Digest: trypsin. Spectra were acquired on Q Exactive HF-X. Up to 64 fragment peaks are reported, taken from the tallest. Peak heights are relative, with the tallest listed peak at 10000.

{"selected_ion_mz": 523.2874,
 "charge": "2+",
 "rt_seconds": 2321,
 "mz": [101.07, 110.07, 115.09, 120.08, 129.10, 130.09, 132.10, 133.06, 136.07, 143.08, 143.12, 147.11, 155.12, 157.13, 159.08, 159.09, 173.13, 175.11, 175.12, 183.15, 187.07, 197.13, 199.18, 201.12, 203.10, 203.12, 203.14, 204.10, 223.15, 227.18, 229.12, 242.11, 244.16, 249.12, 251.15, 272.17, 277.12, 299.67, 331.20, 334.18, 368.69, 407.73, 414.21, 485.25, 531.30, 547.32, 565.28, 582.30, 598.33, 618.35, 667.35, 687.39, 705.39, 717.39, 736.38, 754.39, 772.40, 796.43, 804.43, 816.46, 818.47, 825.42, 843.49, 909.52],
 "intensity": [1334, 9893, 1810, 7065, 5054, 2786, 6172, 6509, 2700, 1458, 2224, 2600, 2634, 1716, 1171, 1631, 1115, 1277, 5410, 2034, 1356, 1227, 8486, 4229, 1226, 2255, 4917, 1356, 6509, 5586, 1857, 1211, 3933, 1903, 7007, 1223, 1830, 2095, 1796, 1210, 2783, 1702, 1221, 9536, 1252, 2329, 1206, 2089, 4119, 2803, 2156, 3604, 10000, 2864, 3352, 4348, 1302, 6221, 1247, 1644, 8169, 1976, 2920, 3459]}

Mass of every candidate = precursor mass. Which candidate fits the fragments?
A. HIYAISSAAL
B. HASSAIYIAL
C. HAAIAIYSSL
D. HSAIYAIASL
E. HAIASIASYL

Candidate A. Counting the matched b and y ions gives 8 for A, 2 for B, 2 for C, 1 for D and 1 for E.

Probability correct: 0.99
Fragment assignments: 132.10 -> y1, 203.14 -> y2, 251.15 -> b2, 414.21 -> b3, 485.25 -> b4, 598.33 -> b5, 299.67 -> b5++, 772.40 -> b7, 667.35 -> b6-H2O, 334.18 -> b6-H2O++, 754.39 -> b7-H2O, 825.42 -> b8-H2O, 223.15 -> a2, 110.07 -> immonium H, 136.07 -> immonium Y